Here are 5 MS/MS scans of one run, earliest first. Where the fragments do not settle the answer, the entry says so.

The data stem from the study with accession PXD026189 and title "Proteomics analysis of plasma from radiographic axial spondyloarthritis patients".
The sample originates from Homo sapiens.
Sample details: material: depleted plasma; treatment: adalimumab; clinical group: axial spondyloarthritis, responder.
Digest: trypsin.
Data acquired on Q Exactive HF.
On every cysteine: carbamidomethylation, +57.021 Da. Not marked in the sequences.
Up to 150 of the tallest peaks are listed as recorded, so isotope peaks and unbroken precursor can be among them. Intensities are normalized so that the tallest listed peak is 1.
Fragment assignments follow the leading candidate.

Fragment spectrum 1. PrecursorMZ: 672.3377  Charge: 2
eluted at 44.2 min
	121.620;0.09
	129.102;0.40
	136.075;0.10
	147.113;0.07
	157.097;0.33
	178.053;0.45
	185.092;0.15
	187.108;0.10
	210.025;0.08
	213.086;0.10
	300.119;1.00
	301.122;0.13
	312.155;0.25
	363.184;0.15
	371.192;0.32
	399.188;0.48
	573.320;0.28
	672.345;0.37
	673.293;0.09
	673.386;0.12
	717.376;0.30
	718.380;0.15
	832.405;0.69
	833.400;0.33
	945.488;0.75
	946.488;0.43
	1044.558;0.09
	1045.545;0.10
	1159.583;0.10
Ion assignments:
y1+ +K 147.11
y3+ +SQ(+0.98) 363.18
y5+ +PI 573.32
y7+ +GS 717.38
y8+ +N(+0.98) 832.41
y9+ +I 945.49
y10+ +V 1044.56
y11+ +D 1159.58
b2+ +SP 185.09
b3+ +D 300.12
b4+ +V 399.19
y1-H2O+ 129.10
a2+ 157.10
a4+ 371.19
internal-PD 213.09
internal-PDV 312.16
b3+ M+1 301.12
y7+ M+1 718.38
y9+ M+1 946.49
Interpretation: SPDVIN(+0.98)GSPISQ(+0.98)K
Est. probability: 0.99
Alternatives: none in contention
Mass error: -0.6 ppm

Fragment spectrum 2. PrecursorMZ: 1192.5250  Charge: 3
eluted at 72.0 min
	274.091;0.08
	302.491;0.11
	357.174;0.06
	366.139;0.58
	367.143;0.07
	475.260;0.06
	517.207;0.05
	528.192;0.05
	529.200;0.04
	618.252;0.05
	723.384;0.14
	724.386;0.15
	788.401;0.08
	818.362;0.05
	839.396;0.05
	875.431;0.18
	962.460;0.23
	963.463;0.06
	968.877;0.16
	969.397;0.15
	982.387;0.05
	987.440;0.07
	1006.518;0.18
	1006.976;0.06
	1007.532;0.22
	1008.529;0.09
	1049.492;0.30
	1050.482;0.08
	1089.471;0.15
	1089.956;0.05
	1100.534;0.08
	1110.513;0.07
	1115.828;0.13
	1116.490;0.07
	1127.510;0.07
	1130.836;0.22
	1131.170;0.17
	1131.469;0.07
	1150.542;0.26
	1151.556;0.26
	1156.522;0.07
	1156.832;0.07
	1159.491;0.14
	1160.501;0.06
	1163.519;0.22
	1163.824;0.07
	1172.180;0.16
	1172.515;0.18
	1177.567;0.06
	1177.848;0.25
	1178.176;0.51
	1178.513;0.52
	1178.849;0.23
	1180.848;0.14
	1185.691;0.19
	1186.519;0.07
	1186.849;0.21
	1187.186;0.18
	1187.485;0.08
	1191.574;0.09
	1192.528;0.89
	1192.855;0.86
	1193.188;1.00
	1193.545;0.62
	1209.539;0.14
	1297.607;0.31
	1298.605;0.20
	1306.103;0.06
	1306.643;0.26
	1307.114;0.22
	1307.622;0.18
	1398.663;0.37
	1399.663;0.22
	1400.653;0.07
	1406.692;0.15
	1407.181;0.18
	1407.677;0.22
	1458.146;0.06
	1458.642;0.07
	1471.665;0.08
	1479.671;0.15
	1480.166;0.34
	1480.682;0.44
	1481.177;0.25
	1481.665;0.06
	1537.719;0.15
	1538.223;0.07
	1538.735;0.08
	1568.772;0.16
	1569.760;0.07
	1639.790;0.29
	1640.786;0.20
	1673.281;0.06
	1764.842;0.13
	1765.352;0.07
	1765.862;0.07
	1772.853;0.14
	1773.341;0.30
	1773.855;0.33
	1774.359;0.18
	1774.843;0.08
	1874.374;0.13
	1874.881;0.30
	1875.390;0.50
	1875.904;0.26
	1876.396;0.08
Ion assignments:
y4+ 475.26
y7+ +GQQ 788.40
y8+ +S 875.43
y9+ +S 962.46
y10+ +S 1049.49
y11+ +T 1150.54
y12+ +F 1297.61
y13+ +T 1398.66
y15+ +GL 1568.77
y16+ +A 1639.79
y22++ 1127.51
y29++ 1479.67
b4+ 357.17
b5+ +C 517.21
b6+ +T 618.25
b12+ 1159.49
b19++ 968.88
b22++ +AGL 1089.47
b23-NH3++ 1131.47
prec-H2O+++ 1186.52
prec-NH3+++ 1186.85
prec+++ 1192.53
y9+ M+1 963.46
b12+ M+1 1160.50
prec-NH3+++ M+1 1187.19
prec+++ M+1 1192.86
prec+++ M+2 1193.19
y12+ M+1 1298.61
y13+ M+1 1399.66
y29++ M+1 1480.17
y16+ M+1 1640.79
Interpretation: ADIGCTPGSGKDYAGVFSDAGLTFTSSSGQQTAQR, carrying a calcium ion in place of two protons (+37.947 Da) at an undetermined site
Est. probability: 0.40
Alternatives: something unlisted (0.60)

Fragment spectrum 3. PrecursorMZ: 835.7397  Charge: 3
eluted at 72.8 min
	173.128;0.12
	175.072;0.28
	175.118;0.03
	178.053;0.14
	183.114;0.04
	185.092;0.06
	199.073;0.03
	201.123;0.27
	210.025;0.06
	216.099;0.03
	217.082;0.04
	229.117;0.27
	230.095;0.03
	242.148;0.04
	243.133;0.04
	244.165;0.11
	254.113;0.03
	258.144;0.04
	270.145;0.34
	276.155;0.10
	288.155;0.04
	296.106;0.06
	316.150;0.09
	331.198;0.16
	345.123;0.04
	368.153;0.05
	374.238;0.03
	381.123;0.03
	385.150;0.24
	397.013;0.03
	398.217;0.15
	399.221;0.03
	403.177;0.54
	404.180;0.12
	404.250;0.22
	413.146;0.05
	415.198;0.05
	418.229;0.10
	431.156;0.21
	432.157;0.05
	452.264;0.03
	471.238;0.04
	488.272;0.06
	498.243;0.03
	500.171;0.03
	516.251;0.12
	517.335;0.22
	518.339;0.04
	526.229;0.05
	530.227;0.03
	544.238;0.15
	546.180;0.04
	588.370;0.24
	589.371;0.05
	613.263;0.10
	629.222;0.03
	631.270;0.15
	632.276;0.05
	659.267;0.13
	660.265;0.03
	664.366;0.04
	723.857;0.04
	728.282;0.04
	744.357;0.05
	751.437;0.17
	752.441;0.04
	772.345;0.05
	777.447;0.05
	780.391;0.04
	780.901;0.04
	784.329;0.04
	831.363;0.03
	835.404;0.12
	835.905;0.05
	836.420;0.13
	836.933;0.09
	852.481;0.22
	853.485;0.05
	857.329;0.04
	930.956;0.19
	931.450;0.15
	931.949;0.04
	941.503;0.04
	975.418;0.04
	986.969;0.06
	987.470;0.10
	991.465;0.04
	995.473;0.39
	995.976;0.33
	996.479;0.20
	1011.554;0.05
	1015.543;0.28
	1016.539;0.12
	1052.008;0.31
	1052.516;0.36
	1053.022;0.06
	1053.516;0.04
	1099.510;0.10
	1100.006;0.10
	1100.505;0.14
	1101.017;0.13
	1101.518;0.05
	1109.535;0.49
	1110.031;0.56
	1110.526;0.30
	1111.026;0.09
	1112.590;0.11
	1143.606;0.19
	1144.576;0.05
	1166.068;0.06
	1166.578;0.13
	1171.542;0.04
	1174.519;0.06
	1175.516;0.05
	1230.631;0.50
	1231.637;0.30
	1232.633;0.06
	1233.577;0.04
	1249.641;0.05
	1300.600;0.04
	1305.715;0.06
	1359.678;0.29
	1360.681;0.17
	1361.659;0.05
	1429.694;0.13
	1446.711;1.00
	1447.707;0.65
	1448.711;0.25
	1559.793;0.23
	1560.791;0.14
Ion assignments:
y2+ +EK 276.16
y3+ +K 404.25
y4+ +L 517.34
y5+ +A 588.37
y6+ +Y 751.44
y7+ +T 852.48
y8+ +Y 1015.54
y9+ +Q 1143.61
y10+ +S 1230.63
y11+ +E 1359.68
y12+ +S 1446.71
y12++ 723.86
y13+ +I 1559.79
y13++ 780.39
y16++ +N(-17.03)GF 930.96
y17++ +E 995.47
y18++ +I 1052.01
y19++ +D 1109.54
y20++ +I 1166.07
b2+ +SS 175.07
b3+ +I 288.16
b4+ +D 403.18
y2-H2O+ 258.14
y7-NH3++ 418.23
y12-NH3+ 1429.69
y17-NH3++ 986.97
b3-H2O+ 270.15
b21-NH3++ 1171.54
internal-SI-CO 173.13
internal-SI-H2O 183.11
internal-SE-H2O 199.07
internal-SI 201.12
internal-SQ 216.10
internal-SE 217.08
internal-ID 229.12
internal-IE 243.13
internal-SID 316.15
internal-N(-17.03)GFI 415.20
internal-EN(-17.03)GF 431.16
b4+ M+1 404.18
internal-EN(-17.03)GF M+1 432.16
y4+ M+1 518.34
y5+ M+1 589.37
y6+ M+1 752.44
y7+ M+1 853.49
y16++ M+1 931.45
y16++ M+2 931.95
y17-NH3++ M+1 987.47
y17++ M+1 995.98
y17++ M+2 996.48
y8+ M+1 1016.54
y18++ M+1 1052.52
y18++ M+2 1053.02
y18++ M+3 1053.52
y19++ M+1 1110.03
y19++ M+2 1110.53
y19++ M+3 1111.03
y20++ M+1 1166.58
y10+ M+1 1231.64
y10+ M+2 1232.63
y11+ M+1 1360.68
y12+ M+1 1447.71
y12+ M+2 1448.71
y13+ M+1 1560.79
Interpretation: SSIDIEN(-17.03)GFISESQYTYALKEK
Est. probability: 0.70
Alternatives: something unlisted (0.30)

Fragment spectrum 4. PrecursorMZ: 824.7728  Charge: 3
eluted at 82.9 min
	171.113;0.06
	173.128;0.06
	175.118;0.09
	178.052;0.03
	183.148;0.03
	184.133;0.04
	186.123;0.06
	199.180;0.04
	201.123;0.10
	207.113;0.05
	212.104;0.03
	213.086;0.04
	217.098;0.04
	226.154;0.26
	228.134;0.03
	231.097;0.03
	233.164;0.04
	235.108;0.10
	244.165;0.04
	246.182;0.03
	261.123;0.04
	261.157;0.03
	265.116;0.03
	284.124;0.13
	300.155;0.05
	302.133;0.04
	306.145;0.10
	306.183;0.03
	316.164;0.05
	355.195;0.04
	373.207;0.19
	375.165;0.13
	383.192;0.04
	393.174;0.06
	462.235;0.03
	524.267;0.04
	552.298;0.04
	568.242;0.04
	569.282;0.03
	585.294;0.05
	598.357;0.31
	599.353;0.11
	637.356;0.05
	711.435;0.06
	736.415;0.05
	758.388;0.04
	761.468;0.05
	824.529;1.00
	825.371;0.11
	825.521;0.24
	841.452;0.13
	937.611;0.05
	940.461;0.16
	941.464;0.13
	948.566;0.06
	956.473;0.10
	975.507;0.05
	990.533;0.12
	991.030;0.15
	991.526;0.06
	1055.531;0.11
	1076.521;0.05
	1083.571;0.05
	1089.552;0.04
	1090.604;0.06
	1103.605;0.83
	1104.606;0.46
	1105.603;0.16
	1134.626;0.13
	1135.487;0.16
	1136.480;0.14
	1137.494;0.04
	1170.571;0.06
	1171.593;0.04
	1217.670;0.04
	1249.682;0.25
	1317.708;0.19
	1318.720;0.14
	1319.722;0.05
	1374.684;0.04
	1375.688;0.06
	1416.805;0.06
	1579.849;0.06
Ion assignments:
y6+ 761.47
y9+ +PNM 1103.61
y9++ 552.30
y11+ +TI 1317.71
y12+ +V 1416.81
y13+ +Y 1579.85
y17++ 990.53
y19++ +SV 1083.57
b3+ +SAF 306.15
b4+ +S 393.17
b4-H2O+ 375.17
internal-GLE 300.16
y17++ M+1 991.03
y17++ M+2 991.53
y9+ M+1 1104.61
y9+ M+2 1105.60
y11+ M+1 1318.72
y11+ M+2 1319.72
Interpretation: SAFSVGLETYVTIPNMPIRFTK at M+1
Est. probability: 0.90
Alternatives: none in contention

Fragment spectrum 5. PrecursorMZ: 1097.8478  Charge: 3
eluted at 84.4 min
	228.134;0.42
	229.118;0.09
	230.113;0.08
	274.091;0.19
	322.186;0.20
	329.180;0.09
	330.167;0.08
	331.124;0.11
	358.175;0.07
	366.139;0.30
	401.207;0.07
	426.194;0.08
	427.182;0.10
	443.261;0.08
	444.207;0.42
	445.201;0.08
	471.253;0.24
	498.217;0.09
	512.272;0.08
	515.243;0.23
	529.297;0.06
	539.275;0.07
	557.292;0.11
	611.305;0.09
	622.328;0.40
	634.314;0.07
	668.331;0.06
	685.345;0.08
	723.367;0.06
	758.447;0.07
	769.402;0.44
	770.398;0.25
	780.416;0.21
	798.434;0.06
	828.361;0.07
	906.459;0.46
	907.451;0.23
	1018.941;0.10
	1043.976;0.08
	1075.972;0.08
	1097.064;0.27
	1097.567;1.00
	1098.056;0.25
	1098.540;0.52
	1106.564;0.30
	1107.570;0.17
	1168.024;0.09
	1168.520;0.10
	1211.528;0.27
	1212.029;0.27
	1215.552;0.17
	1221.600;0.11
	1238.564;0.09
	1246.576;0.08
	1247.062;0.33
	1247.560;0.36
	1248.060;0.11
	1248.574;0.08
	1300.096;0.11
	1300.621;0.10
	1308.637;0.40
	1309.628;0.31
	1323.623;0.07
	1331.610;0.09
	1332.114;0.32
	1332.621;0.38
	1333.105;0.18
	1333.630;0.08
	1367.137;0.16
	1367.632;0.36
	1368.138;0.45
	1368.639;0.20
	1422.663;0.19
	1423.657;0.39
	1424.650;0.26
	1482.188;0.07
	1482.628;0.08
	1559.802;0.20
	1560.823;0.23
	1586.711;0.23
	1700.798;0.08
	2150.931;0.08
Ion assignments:
y2+ +FR 322.19
y5+ +SNV 622.33
y6+ +F 769.40
y7+ +H 906.46
y9+ +SL 1106.56
y10+ +D 1221.60
y10++ 611.31
y11+ +S 1308.64
y12+ +N(+0.98) 1423.66
y13+ +Y 1586.71
y14+ +N 1700.80
y18+ 2150.93
y18++ 1075.97
y20++ +AI 1168.02
y21++ +S 1211.53
y22++ +A 1247.06
y24++ +GL 1332.11
y25++ +A 1367.63
b2+ +LN 228.13
b3+ +T 329.18
b4+ +D 444.21
b5+ +I 557.29
b7+ +AG 685.35
b8+ +L 798.43
y22-NH3++ 1238.56
b4-H2O+ 426.19
b4-NH3+ 427.18
b5-H2O+ 539.28
b7-NH3+ 668.33
b8-H2O+ 780.42
a5+ 529.30
internal-DI 229.12
internal-ASA 230.11
internal-TDI 330.17
internal-NTD 331.12
y9+ M+1 1107.57
y20++ M+1 1168.52
y21++ M+1 1212.03
y22++ M+1 1247.56
y22++ M+2 1248.06
y24++ M+1 1332.62
y25++ M+1 1368.14
y25++ M+2 1368.64
y12+ M+1 1424.65
Interpretation: LNTDIAGLASAIDM(+15.99)STNYN(+0.98)SDSLHFSNVFR at M+1
Est. probability: 0.90
Alternatives: none in contention